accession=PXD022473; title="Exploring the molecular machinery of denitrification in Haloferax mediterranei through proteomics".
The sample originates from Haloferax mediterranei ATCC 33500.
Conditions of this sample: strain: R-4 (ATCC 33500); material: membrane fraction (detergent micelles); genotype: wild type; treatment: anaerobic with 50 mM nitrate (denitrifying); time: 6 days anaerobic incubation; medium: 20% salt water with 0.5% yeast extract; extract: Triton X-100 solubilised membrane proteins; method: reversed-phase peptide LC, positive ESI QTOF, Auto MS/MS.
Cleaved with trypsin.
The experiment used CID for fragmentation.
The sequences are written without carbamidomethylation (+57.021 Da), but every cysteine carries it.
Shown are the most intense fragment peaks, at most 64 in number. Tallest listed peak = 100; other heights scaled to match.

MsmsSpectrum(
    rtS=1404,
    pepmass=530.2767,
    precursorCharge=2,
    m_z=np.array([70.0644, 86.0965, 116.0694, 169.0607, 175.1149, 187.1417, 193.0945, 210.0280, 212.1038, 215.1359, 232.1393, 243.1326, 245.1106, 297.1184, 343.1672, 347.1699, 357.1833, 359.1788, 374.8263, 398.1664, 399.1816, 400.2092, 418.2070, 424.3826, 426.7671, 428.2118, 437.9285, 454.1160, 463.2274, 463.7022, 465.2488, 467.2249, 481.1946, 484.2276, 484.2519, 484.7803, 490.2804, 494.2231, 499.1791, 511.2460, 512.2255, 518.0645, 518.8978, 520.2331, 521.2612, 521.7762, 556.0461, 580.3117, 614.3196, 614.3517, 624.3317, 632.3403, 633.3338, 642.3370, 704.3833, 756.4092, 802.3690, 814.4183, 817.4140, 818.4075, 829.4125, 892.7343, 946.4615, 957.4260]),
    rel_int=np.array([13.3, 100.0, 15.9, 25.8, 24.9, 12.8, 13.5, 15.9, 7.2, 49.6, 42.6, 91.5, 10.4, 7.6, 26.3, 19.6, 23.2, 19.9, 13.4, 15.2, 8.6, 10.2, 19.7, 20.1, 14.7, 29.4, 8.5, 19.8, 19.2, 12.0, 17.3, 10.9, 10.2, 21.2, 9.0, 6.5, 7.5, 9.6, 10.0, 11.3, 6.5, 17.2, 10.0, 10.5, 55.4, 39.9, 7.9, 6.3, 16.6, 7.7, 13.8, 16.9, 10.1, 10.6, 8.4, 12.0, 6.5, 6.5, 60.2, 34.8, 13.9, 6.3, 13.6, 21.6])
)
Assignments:
immonium L/I	86.0965
b2	243.1326
y8	817.4140
prec-H2O++	521.2612
a2	215.1359
y2	232.1393
b4	428.2118
b3	357.1833
y4	418.2070
y3	347.1699
y6	632.3403
y6-H2O	614.3196
b6-H2O	624.3317
y9	946.4615
b5-H2O	511.2460
b6	642.3370
y8-H2O++	400.2092
a6	614.3517
b5-NH3	512.2255
Proposed peptides:
1. IENATLADGR (0.99)
Elemental formula: C43H74N14O17 | Calculated monoisotopic mass: 1058.5356 Da | Intensity explained: 48% | Backbone bonds with an ion: 7 of 9